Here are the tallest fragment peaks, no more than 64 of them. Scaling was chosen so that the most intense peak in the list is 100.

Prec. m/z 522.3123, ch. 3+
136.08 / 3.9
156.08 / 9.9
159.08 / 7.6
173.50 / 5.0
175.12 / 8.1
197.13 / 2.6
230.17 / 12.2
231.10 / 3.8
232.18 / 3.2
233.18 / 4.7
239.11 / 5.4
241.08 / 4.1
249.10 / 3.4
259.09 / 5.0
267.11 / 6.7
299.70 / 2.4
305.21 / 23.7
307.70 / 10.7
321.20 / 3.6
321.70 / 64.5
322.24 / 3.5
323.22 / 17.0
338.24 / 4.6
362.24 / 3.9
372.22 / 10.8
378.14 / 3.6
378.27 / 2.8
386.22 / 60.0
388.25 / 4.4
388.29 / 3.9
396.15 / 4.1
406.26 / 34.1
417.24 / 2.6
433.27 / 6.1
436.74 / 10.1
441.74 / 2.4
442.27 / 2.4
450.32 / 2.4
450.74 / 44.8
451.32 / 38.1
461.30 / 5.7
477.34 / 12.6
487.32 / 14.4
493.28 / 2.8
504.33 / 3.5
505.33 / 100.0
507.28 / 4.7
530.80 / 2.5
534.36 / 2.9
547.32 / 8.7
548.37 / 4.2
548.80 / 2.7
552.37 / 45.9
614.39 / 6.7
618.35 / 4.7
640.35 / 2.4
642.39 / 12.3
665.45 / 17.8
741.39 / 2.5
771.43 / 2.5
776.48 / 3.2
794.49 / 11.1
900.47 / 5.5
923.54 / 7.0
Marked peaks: 451.32 y1 +K(tmtpro), 552.37 y2 +T, 665.45 y3 +L, 794.49 y4 +E, 923.54 y5 +E, 530.80 y6++ +H, 406.26 b1 +(tmtpro)-T, 505.33 b2 +V, 642.39 b3 +H, 321.70 b3++, 771.43 b4 +E, 386.22 b4++, 900.47 b5 +E, 450.74 b5++, 507.28 b6++ +L, 534.36 y2-H2O, 776.48 y4-H2O, 487.32 b2-H2O, 441.74 b5-H2O++, 548.80 b7-H2O++, 378.27 a1, 477.34 a2, 614.39 a3, 231.10 internal EE-CO, 239.11 internal HE-CO, 241.08 internal EE-H2O, 249.10 internal HE-H2O, 259.09 internal EE, 267.11 internal HE, 378.14 internal HEE-H2O, 396.15 internal HEE, 305.21 intact tag
Sequence: (tmtpro)-TVHEELTK(tmtpro) (almost certain, 99%)
Modified residues: a TMTpro tag on the N-terminus and a TMTpro tag on K8
Precursor mass error: +2.1 ppm
Matched intensity: 76%
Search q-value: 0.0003
Protein's organism: Rattus norvegicus
Observed mass: 1563.915 Da

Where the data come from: The origin of the sample is Rattus norvegicus. The sample: material: whole brain. Digestion of the proteins employed trypsin. Acquisition details: instrument Orbitrap Fusion, fragmentation HCD.